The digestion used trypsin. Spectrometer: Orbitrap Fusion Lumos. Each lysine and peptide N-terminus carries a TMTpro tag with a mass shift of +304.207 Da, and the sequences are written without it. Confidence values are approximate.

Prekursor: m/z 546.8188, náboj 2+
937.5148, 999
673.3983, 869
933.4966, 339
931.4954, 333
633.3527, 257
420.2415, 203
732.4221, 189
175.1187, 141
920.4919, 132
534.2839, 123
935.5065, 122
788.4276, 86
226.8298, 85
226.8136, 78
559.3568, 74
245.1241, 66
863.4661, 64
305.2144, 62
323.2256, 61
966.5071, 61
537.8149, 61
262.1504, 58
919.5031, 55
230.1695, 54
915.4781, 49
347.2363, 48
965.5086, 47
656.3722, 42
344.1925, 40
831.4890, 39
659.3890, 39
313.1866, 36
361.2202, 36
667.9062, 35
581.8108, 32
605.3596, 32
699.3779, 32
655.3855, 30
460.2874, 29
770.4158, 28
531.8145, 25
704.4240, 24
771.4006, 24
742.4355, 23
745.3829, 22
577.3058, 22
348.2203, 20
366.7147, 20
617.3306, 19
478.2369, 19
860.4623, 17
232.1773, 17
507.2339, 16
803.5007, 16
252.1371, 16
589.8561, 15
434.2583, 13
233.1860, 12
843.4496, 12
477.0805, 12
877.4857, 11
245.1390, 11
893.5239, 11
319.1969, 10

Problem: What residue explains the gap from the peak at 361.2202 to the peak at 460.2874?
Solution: The difference is 99.0672, which corresponds to valine (V), residue mass 99.0684.

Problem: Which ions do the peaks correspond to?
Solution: 175.1187 y(1), 262.1504 y(2), 361.2202 y(3), 460.2874 y(4), 559.3568 y(5), 673.3983 y(6), 420.2415 b(1), 534.2839 b(2), 633.3527 b(3), 732.4221 b(4), 831.4890 b(5), 245.1241 y(2)-NH3, 344.1925 y(3)-NH3, 655.3855 y(6)-H2O, 656.3722 y(6)-NH3, 605.3596 a(3), 704.4240 a(4), 537.8149 precursor-H2O^2+, 313.1866 int. NVV, 305.2144 intact tag

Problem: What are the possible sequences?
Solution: N(+0.98)NVVVSR
ID confidence: almost certain, 99%

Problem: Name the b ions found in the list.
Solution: b1, b2, b3, b4 and b5.

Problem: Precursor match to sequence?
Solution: Using the theoretical m/z of 546.8203, one obtains an error of -2.7 ppm.

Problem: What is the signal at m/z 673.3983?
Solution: At m/z 673.3983: y(6), corresponding to the last 6 residues (NVVVSR), charge 1+.

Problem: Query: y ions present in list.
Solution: y1, y2, y3, y4, y5 and y6.